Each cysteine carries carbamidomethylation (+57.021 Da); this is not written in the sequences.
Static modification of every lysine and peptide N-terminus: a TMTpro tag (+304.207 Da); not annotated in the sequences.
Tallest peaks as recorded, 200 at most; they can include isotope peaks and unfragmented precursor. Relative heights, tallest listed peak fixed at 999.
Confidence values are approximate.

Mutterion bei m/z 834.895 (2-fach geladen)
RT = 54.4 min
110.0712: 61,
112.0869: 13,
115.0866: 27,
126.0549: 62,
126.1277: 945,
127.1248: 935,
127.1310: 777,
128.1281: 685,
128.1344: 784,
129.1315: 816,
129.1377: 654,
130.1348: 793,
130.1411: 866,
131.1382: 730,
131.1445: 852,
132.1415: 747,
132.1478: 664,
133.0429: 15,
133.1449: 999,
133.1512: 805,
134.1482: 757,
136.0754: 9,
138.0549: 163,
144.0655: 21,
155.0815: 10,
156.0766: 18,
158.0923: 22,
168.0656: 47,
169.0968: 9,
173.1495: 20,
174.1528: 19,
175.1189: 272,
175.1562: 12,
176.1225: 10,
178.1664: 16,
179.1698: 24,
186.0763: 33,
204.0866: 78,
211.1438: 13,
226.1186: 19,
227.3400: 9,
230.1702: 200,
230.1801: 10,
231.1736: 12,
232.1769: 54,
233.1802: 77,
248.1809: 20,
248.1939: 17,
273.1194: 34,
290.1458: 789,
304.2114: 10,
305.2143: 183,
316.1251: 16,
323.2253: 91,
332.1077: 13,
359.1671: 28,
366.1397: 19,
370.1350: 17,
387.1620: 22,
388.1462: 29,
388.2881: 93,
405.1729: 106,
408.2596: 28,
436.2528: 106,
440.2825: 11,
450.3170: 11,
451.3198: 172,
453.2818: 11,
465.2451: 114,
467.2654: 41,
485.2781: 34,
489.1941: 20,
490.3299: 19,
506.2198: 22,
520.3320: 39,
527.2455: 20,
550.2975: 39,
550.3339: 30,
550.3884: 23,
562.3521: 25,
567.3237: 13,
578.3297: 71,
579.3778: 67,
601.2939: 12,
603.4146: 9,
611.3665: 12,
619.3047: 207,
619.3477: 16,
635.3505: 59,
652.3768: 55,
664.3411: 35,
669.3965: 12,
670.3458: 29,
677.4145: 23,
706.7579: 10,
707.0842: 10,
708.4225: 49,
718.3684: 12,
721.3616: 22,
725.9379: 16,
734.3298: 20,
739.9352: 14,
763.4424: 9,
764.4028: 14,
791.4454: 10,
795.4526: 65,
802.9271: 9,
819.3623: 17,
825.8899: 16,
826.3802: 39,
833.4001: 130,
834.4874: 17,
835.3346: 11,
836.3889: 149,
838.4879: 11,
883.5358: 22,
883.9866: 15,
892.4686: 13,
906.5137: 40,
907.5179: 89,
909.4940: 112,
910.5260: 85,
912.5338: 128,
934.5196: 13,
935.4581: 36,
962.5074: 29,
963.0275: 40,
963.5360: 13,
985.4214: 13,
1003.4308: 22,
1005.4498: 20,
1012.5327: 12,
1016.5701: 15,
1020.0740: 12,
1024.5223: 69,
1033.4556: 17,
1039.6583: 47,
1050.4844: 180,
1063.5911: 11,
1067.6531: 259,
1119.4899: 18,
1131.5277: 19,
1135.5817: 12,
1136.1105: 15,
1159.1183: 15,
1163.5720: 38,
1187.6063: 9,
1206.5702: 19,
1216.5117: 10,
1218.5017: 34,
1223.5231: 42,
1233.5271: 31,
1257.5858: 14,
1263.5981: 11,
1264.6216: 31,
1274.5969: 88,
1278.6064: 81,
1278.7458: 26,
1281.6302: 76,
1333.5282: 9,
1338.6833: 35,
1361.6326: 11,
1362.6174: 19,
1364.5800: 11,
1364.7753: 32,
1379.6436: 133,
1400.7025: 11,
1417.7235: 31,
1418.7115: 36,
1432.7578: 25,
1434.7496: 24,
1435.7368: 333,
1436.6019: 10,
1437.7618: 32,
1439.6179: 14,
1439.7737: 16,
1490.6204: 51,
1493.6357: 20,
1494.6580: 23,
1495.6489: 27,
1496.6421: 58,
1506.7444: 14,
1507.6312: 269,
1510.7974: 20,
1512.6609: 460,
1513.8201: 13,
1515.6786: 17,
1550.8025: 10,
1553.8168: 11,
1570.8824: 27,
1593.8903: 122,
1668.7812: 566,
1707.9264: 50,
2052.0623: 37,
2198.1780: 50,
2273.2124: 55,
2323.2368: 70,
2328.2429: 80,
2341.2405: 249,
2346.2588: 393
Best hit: MNNGDVDLTN[+0.9840]DR
Estimated confidence: confident
Runners-up: none in contention
Modified residues: deamidation on N10
Molecular formula: C60[13C]7H110N18[15N]2O27S
Calculated monoisotopic mass: 1667.7746 Da
Share of listed intensity explained: 70%
Bonds covered: 10 of 11
Protein match: Contactin-1 (Cntn1, Q63198)
Location: 79-90
Protein's organism: Rattus norvegicus
Order not shown by the fragments: D5-V6
Explained peaks: Imm-R-17 (112.09) | reporter (126.13) | reporter (127.12) | reporter (127.13) | reporter (128.13) | reporter (128.13) | reporter (129.13) | reporter (129.14) | reporter (130.13) | reporter (130.14) | reporter (131.14) | reporter (131.14) | reporter (132.14) | reporter (132.15) | reporter (133.14) | reporter (133.15) | reporter (134.15) | y1-17 (158.09) | y1 (175.12) | y1 isotope (176.12) | y2-17 (273.12) | y2 (290.15) | cleaved tag (305.21) | int. TN[+0.9840]D (332.11) | y3-18 (387.16) | y3-17 (388.15) | y3 (405.17) | a1 (408.26) | b1 (436.25) | y4-17 (489.19) | y4 (506.22) | b2 (550.30) | y5-18 (601.29) | y5 (619.30) | b3 (664.34) | b4 (721.36) | y6 (734.33) | b5-17 (819.36) | parent-18^2+ (825.89) | parent-17^2+ (826.38) | b6 (935.46) | y9 (1005.45) | b7-17 (1033.46) | b7 (1050.48) | y10 (1119.49) | b8 (1163.57) | y11-17 (1216.51) | y11 (1233.53) | b9 (1264.62) | b10-18 (1361.63) | b10-17 (1362.62) | b10 (1379.64) | b11 (1494.66) | b11 isotope (1495.65) | parent (1668.78)

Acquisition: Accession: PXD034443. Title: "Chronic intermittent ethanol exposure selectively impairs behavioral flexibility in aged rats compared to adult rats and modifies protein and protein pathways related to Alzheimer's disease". The biological source of the sample is Rattus norvegicus. Recorded for this sample: material: hippocampus; time: young adult (8 weeks old at start); tmt mix: ethanol gavage and water gavage rats; fraction: 8. Peptides were generated by digestion with trypsin. The spectra were recorded on Q Exactive HF.